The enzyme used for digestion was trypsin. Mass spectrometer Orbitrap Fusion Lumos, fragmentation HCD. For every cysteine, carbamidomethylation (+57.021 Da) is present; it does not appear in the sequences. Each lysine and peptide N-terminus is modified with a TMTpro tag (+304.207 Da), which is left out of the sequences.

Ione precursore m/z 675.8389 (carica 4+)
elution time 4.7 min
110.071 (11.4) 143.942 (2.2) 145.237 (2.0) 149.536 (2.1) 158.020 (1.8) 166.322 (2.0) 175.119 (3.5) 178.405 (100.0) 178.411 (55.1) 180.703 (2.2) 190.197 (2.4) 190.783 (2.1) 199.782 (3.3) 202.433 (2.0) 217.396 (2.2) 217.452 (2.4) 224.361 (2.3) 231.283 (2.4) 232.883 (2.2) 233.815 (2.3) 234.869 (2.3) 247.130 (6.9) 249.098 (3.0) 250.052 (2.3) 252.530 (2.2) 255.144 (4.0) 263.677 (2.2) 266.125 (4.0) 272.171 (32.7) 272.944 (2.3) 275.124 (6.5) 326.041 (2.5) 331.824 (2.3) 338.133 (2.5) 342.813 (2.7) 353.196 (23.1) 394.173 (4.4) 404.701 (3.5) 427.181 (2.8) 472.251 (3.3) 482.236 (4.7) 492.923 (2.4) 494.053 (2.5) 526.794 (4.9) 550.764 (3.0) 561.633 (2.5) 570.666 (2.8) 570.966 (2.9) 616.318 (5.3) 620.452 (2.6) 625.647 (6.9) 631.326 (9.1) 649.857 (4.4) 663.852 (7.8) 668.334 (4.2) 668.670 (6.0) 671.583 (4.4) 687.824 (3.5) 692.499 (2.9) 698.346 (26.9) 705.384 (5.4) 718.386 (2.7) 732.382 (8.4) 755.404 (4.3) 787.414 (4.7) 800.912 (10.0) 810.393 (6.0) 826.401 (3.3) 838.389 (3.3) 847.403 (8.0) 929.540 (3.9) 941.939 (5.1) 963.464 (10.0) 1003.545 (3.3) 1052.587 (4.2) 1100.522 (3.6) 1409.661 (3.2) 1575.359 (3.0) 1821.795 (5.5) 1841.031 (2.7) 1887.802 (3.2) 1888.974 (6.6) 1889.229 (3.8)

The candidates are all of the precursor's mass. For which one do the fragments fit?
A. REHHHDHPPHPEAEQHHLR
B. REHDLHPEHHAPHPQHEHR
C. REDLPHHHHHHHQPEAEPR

Result: C, REDLPHHHHHHHQPEAEPR. How many b and y ions does each candidate match? 1 for A, 1 for B and 21 for C.

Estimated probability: 0.99
Peak assignments: 110.07 is immonium H | 175.12 is y1 | 255.14 is y2-NH3 | 272.17 is y2 | 353.20 is b3²⁺ | 404.70 is y7-H2O²⁺ | 427.18 is int PEAE | 472.25 is y4 | 482.24 is y8²⁺ | 526.79 is b6²⁺ | 550.76 is y9²⁺ | 625.65 is b12³⁺ | 663.85 is b8²⁺ | 668.33 is b13³⁺ | 668.67 is b13³⁺ isotope | 671.58 is precursor-NH3⁴⁺ | 687.82 is y11²⁺ | 698.35 is y6 | 705.38 is b3 | 732.38 is b9²⁺ | 800.91 is b10²⁺ | 810.39 is b17³⁺ | 826.40 is y7 | 941.94 is y15²⁺ | 963.46 is y8 | 1052.59 is b6 | 1100.52 is y9